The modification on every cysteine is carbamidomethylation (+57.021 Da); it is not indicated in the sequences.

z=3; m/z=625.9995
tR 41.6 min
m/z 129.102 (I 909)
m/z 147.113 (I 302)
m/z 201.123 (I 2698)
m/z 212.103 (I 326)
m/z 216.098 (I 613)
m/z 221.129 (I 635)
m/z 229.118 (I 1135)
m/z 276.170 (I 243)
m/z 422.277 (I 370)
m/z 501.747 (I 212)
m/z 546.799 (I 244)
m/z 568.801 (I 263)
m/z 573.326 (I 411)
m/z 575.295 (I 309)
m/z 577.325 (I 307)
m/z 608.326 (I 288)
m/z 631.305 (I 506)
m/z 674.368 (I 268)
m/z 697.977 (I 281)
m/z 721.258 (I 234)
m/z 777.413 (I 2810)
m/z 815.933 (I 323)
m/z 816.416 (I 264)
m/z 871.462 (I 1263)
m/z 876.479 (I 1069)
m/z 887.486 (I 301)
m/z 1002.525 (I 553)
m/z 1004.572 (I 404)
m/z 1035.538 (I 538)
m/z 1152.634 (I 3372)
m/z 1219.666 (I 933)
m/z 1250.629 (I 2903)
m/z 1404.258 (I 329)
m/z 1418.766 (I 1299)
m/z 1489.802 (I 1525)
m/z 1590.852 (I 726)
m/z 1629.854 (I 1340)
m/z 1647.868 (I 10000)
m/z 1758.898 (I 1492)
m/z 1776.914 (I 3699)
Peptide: VEGTAAQSQKVPEEFKK [0.99]
Modifications: none; Formula: C82H134N22O28; Cleavages seen: 12 of 16
Ions assigned: 129.102 [y1-H2O]; 147.113 [y1]; 201.123 [a2]; 216.098 [internal QS]; 229.118 [b2]; 276.170 [internal FK]; 422.277 [y3]; 631.305 [internal PEEFK]; 674.368 [y11++]; 777.413 [y6]; 815.933 [y15-NH3++]; 876.479 [y7]; 1004.572 [y8]; 1219.666 [y10]; 1418.766 [y12]; 1489.802 [y13]; 1590.852 [y14]; 1629.854 [y15-H2O]; 1647.868 [y15]; 1758.898 [y16-H2O]; 1776.914 [y16]

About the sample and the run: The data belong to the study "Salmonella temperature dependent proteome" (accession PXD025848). Organism(s): Salmonella enterica subsp. enterica serovar Typhimurium str. 14028S. The sample: strain: 14028s (NCTC 12023); genotype: wild type; material: whole cell lysate; treatment: growth temperature 20 °C; medium: LB medium. The digest was prepared with trypsin. MS instrument: Q Exactive.